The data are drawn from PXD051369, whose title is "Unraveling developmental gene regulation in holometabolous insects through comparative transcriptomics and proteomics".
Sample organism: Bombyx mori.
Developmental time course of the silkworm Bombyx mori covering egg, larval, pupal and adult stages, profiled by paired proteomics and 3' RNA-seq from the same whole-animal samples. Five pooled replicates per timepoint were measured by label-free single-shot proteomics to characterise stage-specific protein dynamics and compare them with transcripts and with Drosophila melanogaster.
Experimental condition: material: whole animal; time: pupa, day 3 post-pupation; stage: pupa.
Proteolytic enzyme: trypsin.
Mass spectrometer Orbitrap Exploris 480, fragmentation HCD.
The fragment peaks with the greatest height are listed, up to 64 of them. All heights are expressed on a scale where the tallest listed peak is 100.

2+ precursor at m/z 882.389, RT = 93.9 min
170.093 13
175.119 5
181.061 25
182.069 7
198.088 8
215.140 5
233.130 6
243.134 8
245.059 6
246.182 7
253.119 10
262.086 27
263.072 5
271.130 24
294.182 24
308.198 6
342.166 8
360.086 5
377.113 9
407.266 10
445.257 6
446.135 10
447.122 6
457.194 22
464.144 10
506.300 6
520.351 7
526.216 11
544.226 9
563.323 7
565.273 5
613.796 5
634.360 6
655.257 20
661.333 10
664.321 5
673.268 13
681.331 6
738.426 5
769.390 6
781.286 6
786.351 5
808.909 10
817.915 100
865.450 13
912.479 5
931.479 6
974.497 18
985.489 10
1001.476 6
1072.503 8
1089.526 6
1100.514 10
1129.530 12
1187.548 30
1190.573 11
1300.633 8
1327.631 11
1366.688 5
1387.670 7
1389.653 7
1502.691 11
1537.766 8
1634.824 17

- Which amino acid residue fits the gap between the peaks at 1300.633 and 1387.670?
  Gap of 87.037 observed, consistent with residue mass 87.032 for serine (S).

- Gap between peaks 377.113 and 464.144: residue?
  The residue matching the gap of 87.031 is serine (S), residue mass 87.032.

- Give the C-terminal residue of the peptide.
  K, that is, lysine.

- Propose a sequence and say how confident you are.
  NM(ox)DSLSDSC(cam)SMLIFK
Assignment confidence: 99%

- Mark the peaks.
  294.182 [y2 +FK], 407.266 [y3 +I], 520.351 [y4 +L], 738.426 [y6 +SM], 985.489 [y8 +SC(cam)], 1100.514 [y9 +D], 1187.548 [y10 +S], 1300.633 [y11 +L], 1387.670 [y12 +S], 1502.691 [y13 +D], 262.086 [b2 +NM(ox)], 377.113 [b3 +D], 464.144 [b4 +S], 634.360 [y5-NH3], 198.088 [b2-CH4SO], 245.059 [b2-NH3], 360.086 [b3-NH3], 446.135 [b4-H2O], 447.122 [b4-NH3]